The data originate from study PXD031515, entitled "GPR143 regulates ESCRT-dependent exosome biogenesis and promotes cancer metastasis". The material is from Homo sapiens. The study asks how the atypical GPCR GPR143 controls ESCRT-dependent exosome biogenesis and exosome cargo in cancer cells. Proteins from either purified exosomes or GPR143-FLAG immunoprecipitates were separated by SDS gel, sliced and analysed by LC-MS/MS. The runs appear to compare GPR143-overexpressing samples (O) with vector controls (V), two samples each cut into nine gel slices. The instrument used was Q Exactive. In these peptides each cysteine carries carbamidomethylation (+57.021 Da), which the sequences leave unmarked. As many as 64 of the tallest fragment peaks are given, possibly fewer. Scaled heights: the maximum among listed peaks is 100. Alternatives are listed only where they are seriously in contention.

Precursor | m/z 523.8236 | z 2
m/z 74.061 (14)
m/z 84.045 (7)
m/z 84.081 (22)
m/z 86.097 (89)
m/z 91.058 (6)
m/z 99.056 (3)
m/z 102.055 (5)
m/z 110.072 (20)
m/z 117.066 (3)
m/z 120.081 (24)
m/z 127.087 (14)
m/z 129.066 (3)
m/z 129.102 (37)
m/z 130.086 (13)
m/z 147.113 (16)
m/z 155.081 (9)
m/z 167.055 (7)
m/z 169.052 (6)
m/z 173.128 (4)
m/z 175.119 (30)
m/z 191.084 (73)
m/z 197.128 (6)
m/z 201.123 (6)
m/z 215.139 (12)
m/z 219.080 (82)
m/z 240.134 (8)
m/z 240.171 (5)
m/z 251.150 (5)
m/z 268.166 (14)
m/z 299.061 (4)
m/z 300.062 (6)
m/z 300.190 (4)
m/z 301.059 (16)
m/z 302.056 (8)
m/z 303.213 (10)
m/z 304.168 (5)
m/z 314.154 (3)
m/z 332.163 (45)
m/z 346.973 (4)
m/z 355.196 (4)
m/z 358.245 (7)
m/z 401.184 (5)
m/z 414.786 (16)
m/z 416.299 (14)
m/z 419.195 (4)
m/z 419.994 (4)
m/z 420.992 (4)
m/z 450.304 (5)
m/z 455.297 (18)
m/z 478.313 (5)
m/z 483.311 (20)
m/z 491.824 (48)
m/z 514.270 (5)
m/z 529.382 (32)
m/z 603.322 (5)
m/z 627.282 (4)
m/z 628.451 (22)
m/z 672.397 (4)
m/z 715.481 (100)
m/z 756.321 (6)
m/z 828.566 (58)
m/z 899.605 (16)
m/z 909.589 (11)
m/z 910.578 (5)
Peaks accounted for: {"175.119": "y1", "303.213": "y2", "416.299": "y3", "529.382": "y4", "628.451": "y5", "715.481": "y6", "358.245": "y6 2+", "828.566": "y7", "414.786": "y7 2+", "899.605": "y8", "450.304": "y8 2+", "219.080": "b2", "332.163": "b3", "419.195": "b4", "155.081": "b2-CH4SO", "268.166": "b3-CH4SO", "314.154": "b3-H2O", "355.196": "b4-CH4SO", "401.184": "b4-H2O", "191.084": "a2", "304.168": "a3", "491.824": "prec-CH4SO 2+", "173.128": "int(LS-CO)", "201.123": "int(LS)", "300.190": "int(LSV)", "84.081": "K-NH3 immonium", "86.097": "L/I immonium"}
Best hit: M[Oxidation]ALSVLLKR, probability 99%
Mods: oxidation on M1
Protein: Protein MON2 homolog (MON2, Q7Z3U7)
Measured neutral mass: 1045.633 Da